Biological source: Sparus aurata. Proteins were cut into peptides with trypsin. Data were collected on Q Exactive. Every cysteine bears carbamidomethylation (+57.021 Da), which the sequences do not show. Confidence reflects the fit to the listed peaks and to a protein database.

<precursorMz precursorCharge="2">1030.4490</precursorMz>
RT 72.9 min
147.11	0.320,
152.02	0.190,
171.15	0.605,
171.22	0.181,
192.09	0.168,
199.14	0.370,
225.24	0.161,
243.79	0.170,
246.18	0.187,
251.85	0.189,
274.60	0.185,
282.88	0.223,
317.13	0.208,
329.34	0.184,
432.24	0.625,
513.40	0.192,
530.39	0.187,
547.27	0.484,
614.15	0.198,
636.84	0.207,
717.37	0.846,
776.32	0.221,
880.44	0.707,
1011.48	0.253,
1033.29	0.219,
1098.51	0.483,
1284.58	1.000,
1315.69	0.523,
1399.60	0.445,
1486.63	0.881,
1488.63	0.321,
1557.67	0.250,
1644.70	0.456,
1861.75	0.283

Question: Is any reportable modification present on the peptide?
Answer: Modifications to report: none.

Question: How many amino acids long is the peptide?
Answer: Length: 20 residues.

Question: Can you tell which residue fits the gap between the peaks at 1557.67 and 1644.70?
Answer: Peak-to-peak difference 87.03; matches serine (S), residue mass 87.03.

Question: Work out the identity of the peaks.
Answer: 147.11: y1 +K, 246.18: y2 +V, 432.24: y4 +GE, 547.27: y5 +D, 717.37: y7 +GL, 880.44: y8 +Y, 1011.48: y9 +M, 1098.51: y10 +S, 1284.58: y12 +GE, 1399.60: y13 +D, 1486.63: y14 +S, 1557.67: y15 +A, 1644.70: y16 +S, 1861.75: y18 +GC, 199.14: b2 +VV, 776.32: b8, 171.15: a2, 317.13: internal VGC

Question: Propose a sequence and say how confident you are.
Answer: VVGCSASDGESMYGLDGEVK
Assignment confidence: 99%